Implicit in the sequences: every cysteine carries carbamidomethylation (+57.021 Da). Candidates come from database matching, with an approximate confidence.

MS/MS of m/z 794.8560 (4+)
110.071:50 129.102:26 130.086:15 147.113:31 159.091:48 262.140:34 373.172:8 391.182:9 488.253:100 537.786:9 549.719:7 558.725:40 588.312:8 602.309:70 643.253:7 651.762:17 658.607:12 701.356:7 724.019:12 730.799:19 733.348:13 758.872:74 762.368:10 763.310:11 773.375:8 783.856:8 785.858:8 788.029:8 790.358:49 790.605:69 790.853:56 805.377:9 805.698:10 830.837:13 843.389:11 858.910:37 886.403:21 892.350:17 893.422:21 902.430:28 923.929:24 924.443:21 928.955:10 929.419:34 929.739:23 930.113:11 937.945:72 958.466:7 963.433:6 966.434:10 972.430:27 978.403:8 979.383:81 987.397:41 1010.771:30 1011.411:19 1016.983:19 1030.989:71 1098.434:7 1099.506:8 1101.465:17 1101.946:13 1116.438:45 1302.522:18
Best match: RREFITGDVEPTDAESAWHSENEEEDK, 99%
Elemental formula: C133H198N38O53
Precursor error: -0.6 ppm
Bonds covered: 17 of 26
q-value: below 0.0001
Protein: Nucleosome assembly protein 1-like 4 (Nap1l4, Q78ZA7)
Protein's organism: Mus musculus
Order taken from the database: R1-D8, P11-T12, A14-E15
Fragment assignments: {"110.071": "immonium H", "129.102": "y1-18", "130.086": "y1-17", "147.113": "y1", "159.091": "immonium W", "262.140": "y2", "373.172": "y3-18", "391.182": "y3", "488.253": "b8^2+", "537.786": "b9^2+", "549.719": "y9-18^2+", "558.725": "y9^2+", "602.309": "b10^2+", "643.253": "y10-17^2+", "651.762": "y10^2+", "658.607": "y17^3+", "701.356": "b12^2+", "730.799": "y12^2+", "733.348": "b19^3+", "758.872": "b13^2+", "762.368": "b20^3+", "763.310": "y6", "790.358": "precursor-18^4+", "790.605": "precursor-17^4+", "790.853": "precursor-17^4+ isotope", "805.377": "b21^3+", "830.837": "y14^2+", "843.389": "b22^3+", "858.910": "b15^2+", "886.403": "b23^3+", "892.350": "y7", "893.422": "b16-18^2+", "902.430": "b16^2+", "928.955": "b17-18^2+", "929.419": "b24^3+", "937.945": "b17^2+", "958.466": "b8-17", "972.430": "b25^3+", "978.403": "y17-18^2+", "979.383": "y8", "987.397": "y17^2+", "1010.771": "b26^3+", "1030.989": "b18^2+", "1098.434": "y9-18", "1099.506": "b19^2+", "1101.465": "y19^2+", "1116.438": "y9", "1302.522": "y10"}

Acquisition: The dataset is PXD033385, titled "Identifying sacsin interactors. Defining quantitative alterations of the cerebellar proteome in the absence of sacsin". Species listed for the study: Homo sapiens and Mus musculus. Digestion enzyme: trypsin. Method used for fragmentation: HCD.